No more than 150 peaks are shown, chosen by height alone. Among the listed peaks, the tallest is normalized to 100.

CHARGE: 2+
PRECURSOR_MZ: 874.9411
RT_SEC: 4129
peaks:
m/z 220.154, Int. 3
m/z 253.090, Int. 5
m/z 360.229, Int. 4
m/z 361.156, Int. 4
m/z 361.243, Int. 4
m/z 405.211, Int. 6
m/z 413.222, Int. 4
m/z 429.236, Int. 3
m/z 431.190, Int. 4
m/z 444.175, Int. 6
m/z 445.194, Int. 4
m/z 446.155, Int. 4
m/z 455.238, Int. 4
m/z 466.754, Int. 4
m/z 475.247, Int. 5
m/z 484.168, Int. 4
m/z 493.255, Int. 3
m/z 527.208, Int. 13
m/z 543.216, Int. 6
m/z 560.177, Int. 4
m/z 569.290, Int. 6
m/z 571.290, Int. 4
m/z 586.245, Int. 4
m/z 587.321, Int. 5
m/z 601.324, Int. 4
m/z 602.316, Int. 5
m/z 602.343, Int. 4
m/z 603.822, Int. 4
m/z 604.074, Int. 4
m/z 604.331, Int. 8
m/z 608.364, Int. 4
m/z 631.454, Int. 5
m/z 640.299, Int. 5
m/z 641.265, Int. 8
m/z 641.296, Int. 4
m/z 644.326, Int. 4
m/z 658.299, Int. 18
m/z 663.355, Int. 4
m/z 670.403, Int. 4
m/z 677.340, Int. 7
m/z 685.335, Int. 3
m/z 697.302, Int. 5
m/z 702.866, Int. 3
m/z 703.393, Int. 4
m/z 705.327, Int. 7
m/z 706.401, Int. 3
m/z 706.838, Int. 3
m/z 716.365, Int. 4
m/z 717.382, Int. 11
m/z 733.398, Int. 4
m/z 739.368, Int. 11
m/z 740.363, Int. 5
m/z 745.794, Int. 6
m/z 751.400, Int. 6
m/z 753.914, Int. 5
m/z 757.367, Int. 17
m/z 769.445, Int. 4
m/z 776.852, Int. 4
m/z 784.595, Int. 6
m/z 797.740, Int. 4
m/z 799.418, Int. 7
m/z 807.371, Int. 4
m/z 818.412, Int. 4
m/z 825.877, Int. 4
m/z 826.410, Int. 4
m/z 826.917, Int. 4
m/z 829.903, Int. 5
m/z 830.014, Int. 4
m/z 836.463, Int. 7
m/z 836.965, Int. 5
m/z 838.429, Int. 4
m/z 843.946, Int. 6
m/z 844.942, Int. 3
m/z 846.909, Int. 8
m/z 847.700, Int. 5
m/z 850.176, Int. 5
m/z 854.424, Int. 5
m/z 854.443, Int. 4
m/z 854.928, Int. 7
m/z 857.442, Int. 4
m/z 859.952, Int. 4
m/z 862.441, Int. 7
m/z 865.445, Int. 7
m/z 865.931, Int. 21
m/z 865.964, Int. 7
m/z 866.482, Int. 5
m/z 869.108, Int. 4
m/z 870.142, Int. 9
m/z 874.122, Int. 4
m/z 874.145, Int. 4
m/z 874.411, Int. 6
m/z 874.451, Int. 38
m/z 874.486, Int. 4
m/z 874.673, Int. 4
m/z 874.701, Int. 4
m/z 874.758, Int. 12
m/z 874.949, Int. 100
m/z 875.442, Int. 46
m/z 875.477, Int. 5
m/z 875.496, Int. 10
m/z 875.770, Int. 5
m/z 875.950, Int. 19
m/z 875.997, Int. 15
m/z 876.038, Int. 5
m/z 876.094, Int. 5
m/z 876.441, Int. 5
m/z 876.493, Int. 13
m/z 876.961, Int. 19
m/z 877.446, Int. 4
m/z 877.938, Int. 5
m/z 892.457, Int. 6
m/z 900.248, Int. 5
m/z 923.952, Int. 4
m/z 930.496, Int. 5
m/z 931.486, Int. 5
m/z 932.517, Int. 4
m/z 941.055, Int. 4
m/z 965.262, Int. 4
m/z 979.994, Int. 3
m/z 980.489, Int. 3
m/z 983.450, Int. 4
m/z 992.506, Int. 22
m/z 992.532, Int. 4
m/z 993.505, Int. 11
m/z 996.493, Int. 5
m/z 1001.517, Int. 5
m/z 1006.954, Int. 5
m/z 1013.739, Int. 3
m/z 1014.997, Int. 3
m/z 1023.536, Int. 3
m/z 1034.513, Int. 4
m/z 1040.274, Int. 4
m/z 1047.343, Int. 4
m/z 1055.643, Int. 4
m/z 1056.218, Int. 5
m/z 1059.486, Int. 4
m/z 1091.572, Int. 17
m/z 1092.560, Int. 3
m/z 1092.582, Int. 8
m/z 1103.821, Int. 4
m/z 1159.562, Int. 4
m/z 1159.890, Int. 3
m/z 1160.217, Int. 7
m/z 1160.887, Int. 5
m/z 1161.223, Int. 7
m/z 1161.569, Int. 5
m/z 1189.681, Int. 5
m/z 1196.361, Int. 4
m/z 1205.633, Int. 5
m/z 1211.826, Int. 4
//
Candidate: VNDDTIVSW[+15.9949]VNETLK [40%]
Precursor neutral mass: 1747.868 Da
Peaks accounted for:
361.243  y3
604.331  y5
703.393  y6
992.506  y8
1091.572  y9
444.175  b4
658.299  b6
757.367  b7
527.208  b5-H2O
640.299  b6-H2O
641.265  b6-NH3
739.368  b7-H2O
826.410  b8-H2O
865.931  p-H2O 2+
429.236  internal-DTIV
445.194  internal-DDTI
641.296  b6-H2O isotope
993.505  y8 isotope
1092.582  y9 isotope

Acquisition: Origin (species): Bos taurus. The sample: material: feces; setting: rewilded free-ranging herd, forest and coastal foraging; extract: microbial cell protein, in-gel tryptic digest. Digestion of the proteins employed trypsin. Which instrument? timsTOF Pro.